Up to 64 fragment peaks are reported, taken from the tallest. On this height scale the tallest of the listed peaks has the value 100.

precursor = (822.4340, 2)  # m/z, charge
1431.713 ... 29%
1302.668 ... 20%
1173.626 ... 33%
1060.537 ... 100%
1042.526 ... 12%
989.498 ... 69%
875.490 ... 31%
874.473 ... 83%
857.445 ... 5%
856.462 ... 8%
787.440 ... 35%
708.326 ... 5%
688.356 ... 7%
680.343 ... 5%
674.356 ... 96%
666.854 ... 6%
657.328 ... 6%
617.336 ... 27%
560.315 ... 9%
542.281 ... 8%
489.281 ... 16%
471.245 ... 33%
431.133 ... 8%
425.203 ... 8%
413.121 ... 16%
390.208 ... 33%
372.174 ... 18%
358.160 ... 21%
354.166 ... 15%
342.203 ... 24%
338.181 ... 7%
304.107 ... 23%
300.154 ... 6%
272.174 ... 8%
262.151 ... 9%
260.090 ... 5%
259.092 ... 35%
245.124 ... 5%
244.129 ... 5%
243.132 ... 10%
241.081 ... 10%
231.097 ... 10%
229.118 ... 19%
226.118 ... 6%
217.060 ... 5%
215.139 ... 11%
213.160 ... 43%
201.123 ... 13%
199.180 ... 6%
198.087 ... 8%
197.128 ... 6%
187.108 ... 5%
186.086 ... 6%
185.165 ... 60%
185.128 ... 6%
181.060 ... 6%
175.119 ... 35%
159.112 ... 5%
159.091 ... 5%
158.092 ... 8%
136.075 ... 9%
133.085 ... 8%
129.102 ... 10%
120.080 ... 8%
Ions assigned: 175.119 y1 | 262.151 y2 | 390.208 y4 | 489.281 y5 | 560.315 y6 | 617.336 y7 | 674.356 y8 | 787.440 y9 | 874.473 y10 | 989.498 y11 | 1060.537 y12 | 1173.626 y13 | 1302.668 y14 | 1431.713 y15 | 213.160 b2 | 342.203 b3 | 471.245 b4 | 158.092 y1-NH3 | 245.124 y2-NH3 | 657.328 y8-NH3 | 856.462 y10-H2O | 857.445 y10-NH3 | 1042.526 y12-H2O | 185.165 a2 | 185.128 int(LA) | 186.086 int(GGA) | 201.123 int(SL) | 215.139 int(EL-CO) | 229.118 int(VE) | 231.097 int(EE-CO) | 241.081 int(EE-H2O) | 243.132 int(EL) | 259.092 int(EE) | 300.154 int(LAD) | 354.166 int(EEL-H2O) | 358.160 int(VEE) | 372.174 int(EEL)
Assignment: IVEELADSLGGAVGASR
Probability correct: 99%
Formula: C69H118N20O26 | Backbone bonds with an ion: 14 of 16 | Taxon: Mycolicibacterium smegmatis

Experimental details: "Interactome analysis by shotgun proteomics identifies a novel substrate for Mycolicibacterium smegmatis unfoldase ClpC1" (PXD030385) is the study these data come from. Sample origin: Mycolicibacterium smegmatis MC2 155. The sample: strain: MC2155; treatment: anti-FLAG co-immunoprecipitation. Cleavage enzyme: trypsin. MS used: Q Exactive.